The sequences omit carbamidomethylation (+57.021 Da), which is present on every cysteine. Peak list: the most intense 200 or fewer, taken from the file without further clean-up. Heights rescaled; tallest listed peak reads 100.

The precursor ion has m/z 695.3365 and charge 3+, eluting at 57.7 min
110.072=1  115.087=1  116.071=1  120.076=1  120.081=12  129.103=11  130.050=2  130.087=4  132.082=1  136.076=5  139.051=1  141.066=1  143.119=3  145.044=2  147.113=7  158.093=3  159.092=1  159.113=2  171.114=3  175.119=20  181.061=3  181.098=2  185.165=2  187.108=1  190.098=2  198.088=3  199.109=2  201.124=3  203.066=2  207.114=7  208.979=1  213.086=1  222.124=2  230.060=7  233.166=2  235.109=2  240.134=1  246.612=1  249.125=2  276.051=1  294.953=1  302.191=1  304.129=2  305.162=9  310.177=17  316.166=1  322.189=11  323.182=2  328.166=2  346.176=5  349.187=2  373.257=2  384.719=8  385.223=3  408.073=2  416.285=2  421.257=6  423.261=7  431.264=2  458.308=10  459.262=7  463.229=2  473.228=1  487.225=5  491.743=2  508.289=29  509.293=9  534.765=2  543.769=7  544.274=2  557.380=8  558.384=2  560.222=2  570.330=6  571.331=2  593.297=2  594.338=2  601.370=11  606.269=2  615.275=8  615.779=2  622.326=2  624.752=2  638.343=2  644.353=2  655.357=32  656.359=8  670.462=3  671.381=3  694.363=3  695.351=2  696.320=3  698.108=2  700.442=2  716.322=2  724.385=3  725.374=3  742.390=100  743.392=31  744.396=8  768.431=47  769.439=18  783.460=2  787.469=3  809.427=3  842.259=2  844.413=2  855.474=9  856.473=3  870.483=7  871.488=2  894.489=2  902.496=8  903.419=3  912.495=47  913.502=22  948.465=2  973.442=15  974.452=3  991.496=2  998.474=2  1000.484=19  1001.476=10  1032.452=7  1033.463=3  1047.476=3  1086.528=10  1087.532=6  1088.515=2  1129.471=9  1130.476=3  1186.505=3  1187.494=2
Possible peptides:
#1 (+43.01)-EGPNIVCKACGLSFSVFR - 90%
Formula: C90H142N26O27S2
Calculated mass: 2082.9979 Da
Mass error: -4.9 ppm
Backbone bonds with an ion: 8 of 17
Source protein: E3 ubiquitin-protein ligase RNF34 (RNF34, Q969K3)
Location: 56-73
Organism: Homo sapiens
Order not fixed by the main ion series: E1-C10
Peak annotations:
y1	175.119
y2	322.189
y3	421.257
y4	508.289
y5	655.357
y6	742.390
y7	855.474
y8	912.495
b11++	615.275
y1-NH3	158.093
y2-NH3	305.162
y6-H2O	724.385
y8-H2O	894.489
b11-H2O++	606.269
int GL-CO	143.119
int SV-CO	159.113
int GL	171.114
int SV	187.108
int LS	201.124
int SF-CO	207.114
int SF	235.109
imm F	120.081
y4 iso1	509.293
b11++ iso1	615.779
y5 iso1	656.359
y6 iso1	743.392
y6 iso2	744.396
y7 iso1	856.473
y8 iso1	913.502

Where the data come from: Species: Homo sapiens. Fragmentation method: HCD.